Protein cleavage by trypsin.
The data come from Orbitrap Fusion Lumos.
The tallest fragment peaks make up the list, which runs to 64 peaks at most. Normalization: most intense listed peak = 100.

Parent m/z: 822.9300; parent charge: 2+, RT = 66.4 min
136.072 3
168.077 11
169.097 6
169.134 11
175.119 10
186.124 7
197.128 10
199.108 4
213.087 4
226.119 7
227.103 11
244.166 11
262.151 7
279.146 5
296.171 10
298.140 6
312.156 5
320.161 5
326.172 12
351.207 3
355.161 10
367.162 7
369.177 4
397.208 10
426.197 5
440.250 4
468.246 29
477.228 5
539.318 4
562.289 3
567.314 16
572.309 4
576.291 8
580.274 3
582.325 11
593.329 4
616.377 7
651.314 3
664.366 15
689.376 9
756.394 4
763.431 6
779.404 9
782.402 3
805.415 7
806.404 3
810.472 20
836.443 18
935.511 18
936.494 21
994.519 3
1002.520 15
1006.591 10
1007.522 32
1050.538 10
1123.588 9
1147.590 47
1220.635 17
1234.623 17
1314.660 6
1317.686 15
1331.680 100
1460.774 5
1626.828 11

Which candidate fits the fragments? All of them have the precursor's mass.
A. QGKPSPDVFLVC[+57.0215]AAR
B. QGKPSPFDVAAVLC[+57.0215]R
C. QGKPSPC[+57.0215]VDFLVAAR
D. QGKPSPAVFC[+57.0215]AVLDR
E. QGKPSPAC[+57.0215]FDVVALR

Option A, QGKPSPDVFLVC[+57.0215]AAR.

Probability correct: 99%
Assignments: 168.077 = b2-H2O | 175.119 = y1 | 296.171 = b3-H2O | 312.156 = int(PDV) | 477.228 = y4 | 572.309 = int(PDVFL) | 576.291 = y5 | 689.376 = y6 | 836.443 = y7 | 935.511 = y8 | 1050.538 = y9 | 1147.590 = y10 | 1234.623 = y11 | 1314.660 = y12-NH3 | 1331.680 = y12